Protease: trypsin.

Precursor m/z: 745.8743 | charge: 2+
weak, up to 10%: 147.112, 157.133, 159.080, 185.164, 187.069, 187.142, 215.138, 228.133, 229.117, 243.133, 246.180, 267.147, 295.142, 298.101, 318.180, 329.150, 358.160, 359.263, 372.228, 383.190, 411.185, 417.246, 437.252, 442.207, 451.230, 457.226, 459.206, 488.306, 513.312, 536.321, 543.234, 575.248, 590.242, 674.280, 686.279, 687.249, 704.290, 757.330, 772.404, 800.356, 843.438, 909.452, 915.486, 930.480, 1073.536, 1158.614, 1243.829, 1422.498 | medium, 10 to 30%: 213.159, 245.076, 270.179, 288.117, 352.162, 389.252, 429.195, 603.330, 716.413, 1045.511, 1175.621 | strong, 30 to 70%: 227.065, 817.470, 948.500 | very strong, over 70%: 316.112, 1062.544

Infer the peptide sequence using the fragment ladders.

The neutral mass is 1489.734 Da for the 2+ precursor at m/z 745.8743.

y ions: C-terminus first, starting mass water plus a proton (19.018):
y1 147.112: +128.094 = K
y2 246.180: +99.068 = V
y3 359.263: +113.083 = L/I
y4 488.306: +129.043 = E
y5 603.330: +115.024 = D
y6 716.413: +113.083 = L/I
y8 948.500: +232.087 = perhaps M + T (order unknown)
y9 1062.544: +114.044 = N
y10 1175.621: +113.077 = L/I
Delta (MH+ - last y): 315.12 = perhaps E + W (order unknown)

b-ion series, N-terminus onward, starting at 1.007 (a proton):
b2 245.076: +244.069 = perhaps D + E, or M(+15.99) + P (order unknown)
b3 316.112: +71.036 = A
b4 429.195: +113.083 = L/I
b5 543.234: +114.039 = N
b6 674.280: +131.046 = M

The complement of y 716.413 lies 101.06 from b 674.280: T

Partial sequence: (244.069 Da)ALNMTLDELVK. Leu and Ile weigh the same, so both are written L.

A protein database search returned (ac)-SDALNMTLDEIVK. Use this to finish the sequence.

The gap of 244.069 is (ac)-SD, calculated 244.070.
Whole peptide: calculated 1489.733 Da, measured 1489.734.

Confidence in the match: 99%
Interpreted peaks: 147.112 y1+; 185.164 IV-CO internal; 187.069 DA internal; 187.142 TL-CO internal; 213.159 IV internal; 215.138 TL internal; 227.065 b2-H2O+; 228.133 LN internal; 229.117 LD internal; 243.133 EI internal; 245.076 b2+; 246.180 y2+; 288.117 a3+; 298.101 b3-H2O+; 316.112 b3+; 358.160 LDE internal; 359.263 y3+; 411.185 b4-H2O+; 429.195 b4+; 457.226 DEIV internal; 459.206 TLDE internal; 488.306 y4+; 543.234 b5+; 603.330 y5+; 674.280 b6+; 716.413 y6+; 948.500 y8+; 1045.511 y9-NH3+; 1062.544 y9+; 1175.621 y10+